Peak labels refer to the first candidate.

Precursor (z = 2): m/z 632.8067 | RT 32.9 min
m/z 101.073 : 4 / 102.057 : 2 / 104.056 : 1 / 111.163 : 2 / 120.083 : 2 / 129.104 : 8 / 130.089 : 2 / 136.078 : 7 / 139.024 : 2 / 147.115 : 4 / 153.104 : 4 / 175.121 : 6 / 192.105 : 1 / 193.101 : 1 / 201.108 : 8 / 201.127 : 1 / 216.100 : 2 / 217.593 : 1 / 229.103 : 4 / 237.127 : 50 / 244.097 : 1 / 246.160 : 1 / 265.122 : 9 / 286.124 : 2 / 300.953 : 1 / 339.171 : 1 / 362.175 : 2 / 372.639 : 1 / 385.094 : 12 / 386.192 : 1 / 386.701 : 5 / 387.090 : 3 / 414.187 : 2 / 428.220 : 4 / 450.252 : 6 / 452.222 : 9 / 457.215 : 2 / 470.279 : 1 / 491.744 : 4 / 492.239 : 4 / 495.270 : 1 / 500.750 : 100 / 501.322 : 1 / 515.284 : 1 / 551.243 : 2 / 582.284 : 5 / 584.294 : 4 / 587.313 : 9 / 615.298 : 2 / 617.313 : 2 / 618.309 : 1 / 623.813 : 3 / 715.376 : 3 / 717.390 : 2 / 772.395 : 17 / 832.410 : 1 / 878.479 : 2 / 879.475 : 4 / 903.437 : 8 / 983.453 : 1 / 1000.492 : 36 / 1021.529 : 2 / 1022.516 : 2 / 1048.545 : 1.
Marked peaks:
m/z 175.121: y1
m/z 246.160: y2
m/z 450.252: y4
m/z 587.313: y5
m/z 715.376: y6
m/z 772.395: y7
m/z 386.701: y7(2+)
m/z 903.437: y8
m/z 452.222: y8(2+)
m/z 1000.492: y9
m/z 500.750: y9(2+)
m/z 582.284: y10(2+)
m/z 265.122: b2
m/z 362.175: b3
m/z 492.239: y9-NH3(2+)
m/z 237.127: a2
m/z 201.108: PM-CO internal
m/z 229.103: PM internal
m/z 286.124: PMG internal
m/z 414.187: PMGQ internal
m/z 551.243: PMGQH internal
m/z 101.073: Q immonium
m/z 104.056: M immonium
m/z 120.083: F immonium
m/z 136.078: Y immonium
Interpretation: TYPMGQHGFAR, probability 99%
Calculated monoisotopic mass: 1263.5819 Da
Precursor mass error: +13.4 ppm
Intensity explained: 76%
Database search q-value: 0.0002
Observed mass: 1263.599 Da

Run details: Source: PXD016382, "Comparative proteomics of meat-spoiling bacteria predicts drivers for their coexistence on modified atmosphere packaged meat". The sample: material: bacterial cells; medium: meat simulation medium; time: exponential growth phase. Proteins were digested with trypsin. Instrument: Q Exactive HF-X; fragmentation: HCD.